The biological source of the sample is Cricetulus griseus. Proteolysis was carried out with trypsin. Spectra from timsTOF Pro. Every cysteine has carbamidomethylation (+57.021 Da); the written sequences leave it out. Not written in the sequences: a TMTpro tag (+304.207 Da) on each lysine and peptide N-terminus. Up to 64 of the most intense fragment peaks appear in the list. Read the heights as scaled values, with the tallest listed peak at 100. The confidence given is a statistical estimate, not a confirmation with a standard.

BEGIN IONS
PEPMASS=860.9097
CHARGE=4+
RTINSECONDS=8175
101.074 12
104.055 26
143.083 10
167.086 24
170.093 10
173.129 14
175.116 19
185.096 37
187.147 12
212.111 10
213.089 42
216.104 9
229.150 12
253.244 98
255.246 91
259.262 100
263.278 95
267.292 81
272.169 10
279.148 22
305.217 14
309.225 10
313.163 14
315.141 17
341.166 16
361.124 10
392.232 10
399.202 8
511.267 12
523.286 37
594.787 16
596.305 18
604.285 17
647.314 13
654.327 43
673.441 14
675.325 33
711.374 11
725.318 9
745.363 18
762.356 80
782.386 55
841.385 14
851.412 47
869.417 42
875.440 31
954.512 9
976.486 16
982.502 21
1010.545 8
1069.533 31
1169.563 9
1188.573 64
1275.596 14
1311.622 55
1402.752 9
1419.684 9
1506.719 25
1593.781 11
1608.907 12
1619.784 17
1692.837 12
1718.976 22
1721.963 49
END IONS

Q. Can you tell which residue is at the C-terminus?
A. Residue: arginine (R).

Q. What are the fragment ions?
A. 104.055 [M immonium] | 143.083 [internal AA] | 175.116 [y1] | 185.096 [y3-NH3++] | 213.089 [internal PD] | 272.169 [y2] | 523.286 [b2] | 594.787 [y11++] | 596.305 [internal PDLAAQ] | 604.285 [y5] | 654.327 [b3] | 675.325 [y6] | 762.356 [y7] | 782.386 [b4] | 851.412 [b5-H2O] | 869.417 [b5] | 875.440 [y8] | 954.512 [a6] | 976.486 [y9] | 982.502 [b6] | 1069.533 [b7] | 1188.573 [y11] | 1275.596 [y12] | 1619.784 [b12-NH3]

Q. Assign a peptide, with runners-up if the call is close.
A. SMMQSLSQNPDLAAQMQSPDTLSAMSNPR
Chance of being right: 99%

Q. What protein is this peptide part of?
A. Ubiquilin-1 (I79_020705, G3IAS6), residues 9 to 37.